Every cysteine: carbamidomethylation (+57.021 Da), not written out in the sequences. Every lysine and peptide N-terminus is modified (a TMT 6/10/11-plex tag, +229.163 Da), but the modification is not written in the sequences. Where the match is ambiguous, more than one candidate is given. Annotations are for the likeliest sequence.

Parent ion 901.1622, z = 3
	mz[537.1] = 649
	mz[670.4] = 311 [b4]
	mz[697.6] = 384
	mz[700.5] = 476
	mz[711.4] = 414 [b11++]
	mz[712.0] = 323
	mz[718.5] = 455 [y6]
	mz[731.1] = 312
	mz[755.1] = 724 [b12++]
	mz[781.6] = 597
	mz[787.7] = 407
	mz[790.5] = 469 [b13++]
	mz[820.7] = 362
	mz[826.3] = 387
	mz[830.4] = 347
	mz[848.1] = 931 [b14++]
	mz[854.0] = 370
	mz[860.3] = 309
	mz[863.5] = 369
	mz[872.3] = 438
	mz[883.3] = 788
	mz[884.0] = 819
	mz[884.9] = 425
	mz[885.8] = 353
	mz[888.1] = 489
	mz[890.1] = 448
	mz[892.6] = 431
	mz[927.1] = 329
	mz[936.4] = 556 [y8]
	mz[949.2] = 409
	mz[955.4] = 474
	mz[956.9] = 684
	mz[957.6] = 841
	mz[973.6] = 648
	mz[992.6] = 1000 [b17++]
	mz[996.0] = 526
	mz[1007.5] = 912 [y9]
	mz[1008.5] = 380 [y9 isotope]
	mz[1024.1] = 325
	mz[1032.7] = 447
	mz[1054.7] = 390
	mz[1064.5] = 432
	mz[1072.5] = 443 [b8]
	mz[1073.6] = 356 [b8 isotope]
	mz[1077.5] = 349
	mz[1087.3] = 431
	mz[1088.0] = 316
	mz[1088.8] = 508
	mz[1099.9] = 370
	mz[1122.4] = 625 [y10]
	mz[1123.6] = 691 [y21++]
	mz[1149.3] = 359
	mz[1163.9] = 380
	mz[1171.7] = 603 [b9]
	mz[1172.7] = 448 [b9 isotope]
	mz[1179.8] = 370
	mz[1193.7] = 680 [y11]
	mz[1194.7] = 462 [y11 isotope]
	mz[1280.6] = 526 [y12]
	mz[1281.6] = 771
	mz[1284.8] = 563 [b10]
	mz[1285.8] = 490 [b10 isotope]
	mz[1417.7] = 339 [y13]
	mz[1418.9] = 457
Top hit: IIVDSSEVVIHSADAFAPVAYLR (0.99)
Modifications: only the fixed ones | Calculated mass: 2700.4690 Da | Mass error: -1.5 ppm | Cleavages seen: 11 of 22 | Protein match: Diphthine--ammonia ligase (DPH6, Q7L8W6) | Location: 219-241 | Taxon: Homo sapiens | Observed mass: 2700.465 Da | Order not shown by the fragments: I1-I2, V3-D4, S5-V8, F16-A17, P18-R23

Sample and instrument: Organism: Homo sapiens. Digestion: trypsin. Measured on Orbitrap Fusion Lumos (CID). Fragment tolerance: 0.5 m/z.